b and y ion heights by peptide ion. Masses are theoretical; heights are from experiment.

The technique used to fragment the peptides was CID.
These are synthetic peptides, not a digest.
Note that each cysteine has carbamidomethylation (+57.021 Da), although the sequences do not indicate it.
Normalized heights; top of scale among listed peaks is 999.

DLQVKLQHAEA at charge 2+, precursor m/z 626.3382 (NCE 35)
219.098 11 y2
229.118 139 b2
278.130 3 y5^2
290.135 53 y3
349.216 3 b6^2
357.177 436 b3
398.719 7 y7^2
413.245 6 b7^2
427.194 321 y4
448.253 19 y8^2
456.245 300 b4
481.775 542 b8^2
512.283 265 y9^2
517.293 771 b9^2
555.252 109 y5
568.825 409 y10^2
581.814 999 b10^2
584.340 45 b5
668.336 310 y6
697.424 154 b6
796.431 618 y7
825.483 410 b7
895.500 502 y8
962.542 272 b8
1023.558 92 y9
1033.579 145 b9
1136.642 1 y10
1162.621 2 b10

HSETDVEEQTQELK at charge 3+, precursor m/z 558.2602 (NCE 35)
177.574 1 b3^2
195.123 4 y3^2
225.098 7 b2
228.098 5 b4^2
259.153 80 y4^2
260.197 147 y2
285.611 7 b5^2
309.676 22 y5^2
335.146 117 b6^2
354.141 18 b3
373.706 67 y6^2
389.239 212 y3
399.667 303 b7^2
438.227 160 y7^2
455.188 67 b4
464.188 430 b8^2
502.748 202 y8^2
517.298 258 y4
528.217 225 b9^2
552.283 223 y9^2
570.215 480 b5
578.741 425 b10^2
609.796 8 y10^2
618.346 370 y5
642.771 113 b11^2
660.320 8 y11^2
669.284 624 b6
707.292 407 b12^2
724.841 17 y12^2
746.404 305 y6
763.834 999 b13^2
768.357 8 y13^2
798.326 543 b7
875.447 217 y7
927.369 128 b8
1004.490 39 y8
1055.428 31 b9
1103.558 2 y9
1156.475 9 b10
1413.576 1 b12

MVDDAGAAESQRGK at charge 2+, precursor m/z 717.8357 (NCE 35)
204.134 12 y2
231.116 95 b2
346.143 71 b3
360.235 86 y3
388.206 37 y7^2
423.725 36 y8^2
452.236 103 y9^2
461.170 179 b4
487.754 720 y10^2
488.294 720 y4
532.207 72 b5
545.268 748 y11^2
575.326 702 y5
589.229 44 b6
602.781 734 y12^2
616.272 31 b12^2
644.783 24 b13^2
652.315 231 y13^2
660.266 124 b7
704.369 539 y6
731.303 43 b8
775.406 887 y7
846.443 358 y8
860.345 99 b9
903.464 999 y9
947.378 11 b10
974.501 609 y10
1075.436 10 b11
1089.528 134 y11
1204.555 284 y12
1231.537 82 b12
1288.559 41 b13
1303.624 16 y13

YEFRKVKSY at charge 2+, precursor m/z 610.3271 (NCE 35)
182.081 21 y1
269.113 91 y2
293.113 69 b2
362.692 2 b5^2
397.208 112 y3
412.227 61 b6^2
440.182 6 b3
464.274 642 y7^2
476.274 999 b7^2
496.277 55 y4
519.790 231 b8^2
528.795 394 y8^2
596.283 49 b4
624.372 26 y5
724.378 125 b5
780.473 29 y6
823.446 345 b6
927.541 84 y7
951.541 171 b7
1038.573 11 b8
1056.584 18 y8